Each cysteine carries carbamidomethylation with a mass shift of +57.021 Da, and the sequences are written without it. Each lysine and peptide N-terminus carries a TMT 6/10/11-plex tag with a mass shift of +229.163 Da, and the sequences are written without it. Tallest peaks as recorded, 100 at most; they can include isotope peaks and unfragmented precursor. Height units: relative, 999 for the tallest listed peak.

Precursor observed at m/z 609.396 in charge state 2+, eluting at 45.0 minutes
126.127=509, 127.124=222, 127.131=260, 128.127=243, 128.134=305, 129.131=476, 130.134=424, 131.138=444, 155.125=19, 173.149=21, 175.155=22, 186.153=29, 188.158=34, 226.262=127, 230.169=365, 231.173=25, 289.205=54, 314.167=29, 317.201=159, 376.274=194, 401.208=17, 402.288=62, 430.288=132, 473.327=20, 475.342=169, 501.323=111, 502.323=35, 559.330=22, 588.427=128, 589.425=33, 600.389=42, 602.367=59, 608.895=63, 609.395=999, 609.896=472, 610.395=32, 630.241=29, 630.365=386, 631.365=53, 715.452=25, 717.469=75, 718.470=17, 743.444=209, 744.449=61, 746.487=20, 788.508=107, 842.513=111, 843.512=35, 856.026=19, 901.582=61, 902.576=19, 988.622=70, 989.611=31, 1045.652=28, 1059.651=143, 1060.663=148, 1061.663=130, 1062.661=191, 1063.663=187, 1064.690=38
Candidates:
1. SLAEIVK [firm]
Chemical formula: C50[13C]8H102N10[15N]2O15 | Cleavages seen: 6 of 6 | Protein's organism: Homo sapiens | Precursor neutral mass: 1216.777 Da
Identified fragments: 609.395 is precursor(2+) | 126.127 is reporter ion | 129.131 is reporter ion | 609.896 is precursor(2+) iso1 | 131.138 is reporter ion | 130.134 is reporter ion | 630.365 is b4 | 230.169 is intact tag | 128.134 is reporter ion | 127.131 is reporter ion | 128.127 is reporter ion | 127.124 is reporter ion | 743.444 is b5 | 376.274 is y1 | 475.342 is y2 | 317.201 is b1 | 430.288 is b2 | 588.427 is y3 | 501.323 is b3 | 842.513 is b6 | 788.508 is y5 | 717.469 is y4 | 402.288 is a2 | 744.449 is b5 iso1 | 901.582 is y6 | 602.367 is a4 | 289.205 is a1 | 631.365 is b4 iso1 | 600.389 is precursor-H2O(2+) | 502.323 is b3 iso1 | 843.512 is b6 iso1 | 589.425 is y3 iso1 | 610.395 is precursor(2+) iso2 | 715.452 is a5 | 231.173 is intact tag iso1 | 473.327 is a3 | 718.470 is y4 iso1

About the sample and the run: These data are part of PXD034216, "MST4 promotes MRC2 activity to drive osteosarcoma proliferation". Species: Homo sapiens. Cell pellets lysed in SDT buffer, FASP trypsin digestion, TMT 6-plex labelling, high-pH reverse-phase fractionation, nanoLC C18 separation, Orbitrap data-dependent top10 HCD acquisition in positive mode. Digestion: trypsin. Setup: Orbitrap Fusion, HCD.